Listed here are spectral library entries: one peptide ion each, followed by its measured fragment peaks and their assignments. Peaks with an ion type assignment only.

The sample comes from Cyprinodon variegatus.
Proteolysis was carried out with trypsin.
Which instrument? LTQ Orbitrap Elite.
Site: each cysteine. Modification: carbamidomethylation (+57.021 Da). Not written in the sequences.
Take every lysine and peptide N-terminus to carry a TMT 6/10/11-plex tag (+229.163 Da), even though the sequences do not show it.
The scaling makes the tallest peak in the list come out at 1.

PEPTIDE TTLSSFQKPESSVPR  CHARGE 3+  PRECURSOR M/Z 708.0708
'112.09': 0.06 "imm R-NH3"
'120.08': 0.12 "imm F"
'158.09': 0.08 "y1-NH3"
'175.12': 0.18 "y1"
'230.17': 1.00 "cleaved tag"
'255.15': 0.39 "y2-NH3"
'272.17': 0.31 "y2"
'303.22': 0.15 "a1"
'314.14': 0.09 "int. PES"
'331.22': 0.17 "b1"
'404.27': 0.06 "a2"
'432.27': 0.26 "b2"
'458.27': 0.06 "y4"
'517.35': 0.09 "a3"
'545.30': 0.23 "y5"
'545.35': 0.16 "b3"
'632.38': 0.18 "b4"
'691.41': 0.07 "a5"
'701.40': 0.06 "b5-H2O"
'702.39': 0.06 "y10^2+"
'719.41': 0.25 "b5"
'771.40': 0.66 "y7"
'789.43': 0.08 "y12^2+"
'838.48': 0.06 "a6"
'866.48': 0.16 "b6"
'994.54': 0.13 "b7"
'1323.81': 0.26 "a8"
'1351.80': 0.29 "b8"
'1577.83': 0.12 "y12"
'1664.92': 0.13 "b11"
'2122.19': 0.66 "parent"
Match confidence: very high